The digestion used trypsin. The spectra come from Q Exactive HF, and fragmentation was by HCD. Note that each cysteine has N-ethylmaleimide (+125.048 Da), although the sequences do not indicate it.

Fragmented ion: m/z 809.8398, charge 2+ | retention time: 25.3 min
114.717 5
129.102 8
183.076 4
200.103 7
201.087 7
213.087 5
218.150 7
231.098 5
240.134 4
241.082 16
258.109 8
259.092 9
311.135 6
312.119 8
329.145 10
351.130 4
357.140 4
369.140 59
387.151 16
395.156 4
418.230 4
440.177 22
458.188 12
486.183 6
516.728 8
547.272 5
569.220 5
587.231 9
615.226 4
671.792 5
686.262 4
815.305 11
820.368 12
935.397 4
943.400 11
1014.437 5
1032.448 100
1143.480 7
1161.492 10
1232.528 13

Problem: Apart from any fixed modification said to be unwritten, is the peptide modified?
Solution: No, none to report.

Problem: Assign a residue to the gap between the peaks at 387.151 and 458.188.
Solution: A residue mass of 71.037, that of alanine (A), matches the observed gap of 71.037.

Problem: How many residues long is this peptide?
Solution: It has 15 residues.

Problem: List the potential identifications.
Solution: EEQAEPDGTDEAEKA
Confidence: 0.99

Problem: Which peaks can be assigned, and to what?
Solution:
183.08 internal AE-H2O
200.10 internal QA
201.09 internal AE
213.09 internal PD
218.15 y2
231.10 a2
241.08 b2-H2O
258.11 internal EQ
259.09 b2
311.14 internal EQA-H2O
329.15 internal EQA
369.14 b3-H2O
387.15 b3
418.23 y4
440.18 b4-H2O
458.19 b4
486.18 internal PDGTD
516.73 y10++
547.27 y5
569.22 b5-H2O
587.23 b5
615.23 internal PDGTDE
671.79 y13-H2O++
820.37 y8
935.40 y9
1014.44 y10-H2O
1032.45 y10
1143.48 y11-H2O
1161.49 y11
1232.53 y12

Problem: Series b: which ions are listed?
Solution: b2, b3, b4 and b5.